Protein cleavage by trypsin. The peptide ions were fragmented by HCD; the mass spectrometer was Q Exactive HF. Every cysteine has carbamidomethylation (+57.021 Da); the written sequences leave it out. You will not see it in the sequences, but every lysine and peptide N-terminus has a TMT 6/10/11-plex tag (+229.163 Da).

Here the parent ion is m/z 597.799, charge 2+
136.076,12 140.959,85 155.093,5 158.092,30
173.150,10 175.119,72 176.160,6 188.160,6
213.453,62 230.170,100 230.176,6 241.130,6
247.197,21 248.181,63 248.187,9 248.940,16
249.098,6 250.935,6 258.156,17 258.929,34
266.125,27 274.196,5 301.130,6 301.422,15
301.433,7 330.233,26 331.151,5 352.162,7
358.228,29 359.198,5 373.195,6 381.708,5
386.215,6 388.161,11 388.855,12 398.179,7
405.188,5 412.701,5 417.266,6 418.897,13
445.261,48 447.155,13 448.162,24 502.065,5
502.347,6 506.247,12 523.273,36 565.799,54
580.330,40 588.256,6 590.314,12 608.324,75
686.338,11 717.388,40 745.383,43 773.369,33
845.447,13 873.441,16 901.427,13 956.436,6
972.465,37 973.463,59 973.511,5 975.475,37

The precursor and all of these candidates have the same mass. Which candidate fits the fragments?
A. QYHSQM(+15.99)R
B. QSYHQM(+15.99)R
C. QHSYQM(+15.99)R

The answer is B. How many b and y ions does each candidate match? 5 for A, 7 for B and 5 for C.

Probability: 0.98
Labelled peaks: 136.08 imm(Y); 158.09 y1-NH3; 175.12 y1; 230.17 cleaved tag; 258.16 y2-CH4SO; 330.23 a1; 358.23 b1; 373.20 b4²⁺; 386.22 y3-CH4SO; 388.16 internal SYH; 417.27 a2; 445.26 b2; 523.27 y4-CH4SO; 565.80 p-CH4SO²⁺; 580.33 a3; 590.31 b3-H2O; 608.32 b3; 686.34 y5-CH4SO; 717.39 a4; 745.38 b4; 773.37 y6-CH4SO; 845.45 a5; 873.44 b5